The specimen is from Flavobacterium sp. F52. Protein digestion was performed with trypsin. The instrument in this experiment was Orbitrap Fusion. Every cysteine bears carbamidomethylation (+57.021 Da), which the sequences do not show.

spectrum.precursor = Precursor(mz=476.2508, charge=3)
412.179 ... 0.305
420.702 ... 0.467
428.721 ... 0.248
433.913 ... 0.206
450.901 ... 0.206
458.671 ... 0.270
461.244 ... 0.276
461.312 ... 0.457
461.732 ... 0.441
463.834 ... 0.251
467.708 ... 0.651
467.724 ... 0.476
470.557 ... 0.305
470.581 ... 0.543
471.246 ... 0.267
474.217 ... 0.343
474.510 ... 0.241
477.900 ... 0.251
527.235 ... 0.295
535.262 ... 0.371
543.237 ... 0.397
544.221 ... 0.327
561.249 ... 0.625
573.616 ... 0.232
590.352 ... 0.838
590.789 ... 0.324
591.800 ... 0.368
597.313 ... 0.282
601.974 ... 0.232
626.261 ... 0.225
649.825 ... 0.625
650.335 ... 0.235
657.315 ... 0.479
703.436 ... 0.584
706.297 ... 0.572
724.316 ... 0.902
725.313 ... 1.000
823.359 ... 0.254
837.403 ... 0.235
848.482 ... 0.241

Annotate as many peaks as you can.
y4 461.312
y5 590.352
y6 703.436
y11 2+ 649.825
b4 474.217
b5 561.249
b6 724.316
b7 837.403
b9 2+ 527.235
y7-H2O 848.482
y10-NH3 2+ 590.789
b5-H2O 543.237
b5-NH3 544.221
b6-H2O 706.297
precursor-NH3 3+ 470.581

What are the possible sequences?
KTDESYLESVKK
Conf.: 99%

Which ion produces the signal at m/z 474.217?
At m/z 474.217: b4, corresponding to the first 4 residues (KTDE), charge 1+.